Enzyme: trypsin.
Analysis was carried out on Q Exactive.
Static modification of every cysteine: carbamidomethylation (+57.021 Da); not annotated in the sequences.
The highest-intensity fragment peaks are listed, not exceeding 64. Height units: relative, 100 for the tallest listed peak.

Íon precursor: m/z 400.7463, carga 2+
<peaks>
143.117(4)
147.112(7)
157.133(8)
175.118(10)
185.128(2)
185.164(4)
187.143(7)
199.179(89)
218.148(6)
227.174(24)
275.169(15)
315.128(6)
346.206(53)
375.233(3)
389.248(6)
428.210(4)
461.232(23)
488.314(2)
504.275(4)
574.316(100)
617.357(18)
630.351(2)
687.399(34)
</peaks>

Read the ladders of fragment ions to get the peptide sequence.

At charge 2+, a precursor m/z of 400.7463 gives a neutral mass of 799.478 Da.

y ladder, read from the C-terminal end, beginning with water plus a proton (19.018):
y1 147.112: +128.094 = K
y2 218.148: +71.036 = A
y3 275.169: +57.021 = G
y4 346.206: +71.037 = A
y5 461.232: +115.026 = D
y6 574.316: +113.084 = L/I
y7 687.399: +113.083 = L/I
MH+ exceeds the last y ion by 113.09, corresponding to L/I

The sequence assigned to this spectrum is LLLDAGAK, and its computed mass is 799.480 Da. The mass differences alone cannot distinguish L from I.

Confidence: high, 99%
Explained peaks: 147.11 [y1+]; 199.18 [a2+]; 218.15 [y2+]; 227.17 [b2+]; 275.17 [y3+]; 315.13 [internal-DAGA]; 346.21 [y4+]; 461.23 [y5+]; 574.32 [y6+]; 687.40 [y7+]